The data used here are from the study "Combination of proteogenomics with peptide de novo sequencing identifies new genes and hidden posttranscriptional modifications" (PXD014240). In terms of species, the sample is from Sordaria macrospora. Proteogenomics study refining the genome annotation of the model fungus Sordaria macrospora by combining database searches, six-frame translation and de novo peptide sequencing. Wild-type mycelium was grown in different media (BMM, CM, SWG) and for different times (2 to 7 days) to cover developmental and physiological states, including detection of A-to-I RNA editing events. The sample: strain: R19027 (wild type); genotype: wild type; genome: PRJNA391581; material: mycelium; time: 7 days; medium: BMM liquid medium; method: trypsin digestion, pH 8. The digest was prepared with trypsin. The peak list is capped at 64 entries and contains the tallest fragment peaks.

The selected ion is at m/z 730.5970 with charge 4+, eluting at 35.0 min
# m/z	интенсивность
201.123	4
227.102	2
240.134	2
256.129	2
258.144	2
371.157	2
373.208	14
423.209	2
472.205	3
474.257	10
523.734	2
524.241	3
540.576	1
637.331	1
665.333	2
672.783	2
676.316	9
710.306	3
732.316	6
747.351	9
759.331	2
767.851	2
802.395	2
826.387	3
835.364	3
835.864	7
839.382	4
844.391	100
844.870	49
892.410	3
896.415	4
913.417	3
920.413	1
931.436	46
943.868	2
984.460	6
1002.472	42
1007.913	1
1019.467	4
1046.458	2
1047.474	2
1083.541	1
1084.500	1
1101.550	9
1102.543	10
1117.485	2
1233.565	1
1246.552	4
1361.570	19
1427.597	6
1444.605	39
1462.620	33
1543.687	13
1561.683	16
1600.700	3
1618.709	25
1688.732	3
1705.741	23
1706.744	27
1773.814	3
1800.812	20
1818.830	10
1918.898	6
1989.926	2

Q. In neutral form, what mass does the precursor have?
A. The calculation (m/z − 1.00728) × 4 returns 2918.359 Da.

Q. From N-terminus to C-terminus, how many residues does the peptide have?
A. 27 residues.

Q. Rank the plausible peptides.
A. ELRHEHEDAEDTVGSIVASPASDTPEK
Est. probability: 99%
Lower-ranked matches: -

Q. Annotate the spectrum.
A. 373.21 (y3); 474.26 (y4); 676.32 (y6); 747.35 (y7); 1002.47 (y10); 1101.55 (y11); 665.33 (b5); 802.40 (b6); 931.44 (b7); 1046.46 (b8); 523.73 (b8 2+); 1246.55 (b10); 1361.57 (b11); 1462.62 (b12); 1561.68 (b13); 1618.71 (b14); 1705.74 (b15); 1818.83 (b16); 258.14 (y2-H2O); 826.39 (y8-H2O); 984.46 (y10-H2O); 1083.54 (y11-H2O); 913.42 (b7-H2O); 672.78 (b11-NH3 2+); 1444.61 (b12-H2O); 1543.69 (b13-H2O); 1600.70 (b14-H2O); 1688.73 (b15-NH3); 844.87 (b15-NH3 2+); 1800.81 (b16-H2O); 201.12 (TV internal); 227.10 (PE internal); 256.13 (ASP internal); 371.16 (PASD internal); 423.21 (RHE internal); 472.21 (PASDT internal); 1706.74 (b15 isotope)

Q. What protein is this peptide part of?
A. SPIN90/Ldb17 leucine-rich domain-containing protein (SMACR_08308, A0A8S8ZR40), residues 413 to 439.

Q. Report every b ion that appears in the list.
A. b5, b6, b7, b8, b10, b11, b12, b13, b14, b15 and b16.

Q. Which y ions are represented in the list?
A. y3, y4, y6, y7, y10 and y11.